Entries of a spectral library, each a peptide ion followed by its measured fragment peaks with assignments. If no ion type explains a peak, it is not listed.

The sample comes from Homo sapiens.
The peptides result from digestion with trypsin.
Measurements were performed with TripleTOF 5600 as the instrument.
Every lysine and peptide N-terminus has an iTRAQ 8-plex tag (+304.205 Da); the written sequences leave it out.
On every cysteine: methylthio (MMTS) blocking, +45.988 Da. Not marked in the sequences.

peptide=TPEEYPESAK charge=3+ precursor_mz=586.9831
m/z 406.258 intensité 100 (b(1))
m/z 761.398 intensité 100 (b(4))
m/z 136.076 intensité 95 (immonium Y)
m/z 451.316 intensité 93 (y(1))
m/z 924.474 intensité 70 (b(5))
m/z 609.388 intensité 56 (y(3))
m/z 835.481 intensité 29 (y(5))
m/z 356.147 intensité 23 (int. PEE)
m/z 632.356 intensité 16 (b(3))
m/z 102.057 intensité 11 (immonium E)
m/z 409.239 intensité 10 (y(5)-H2O(2+))
m/z 721.394 intensité 10 (y(4)-NH3)
m/z 604.357 intensité 10 (a(3))
m/z 720.411 intensité 8 (y(4)-H2O)
Conf.: 0.98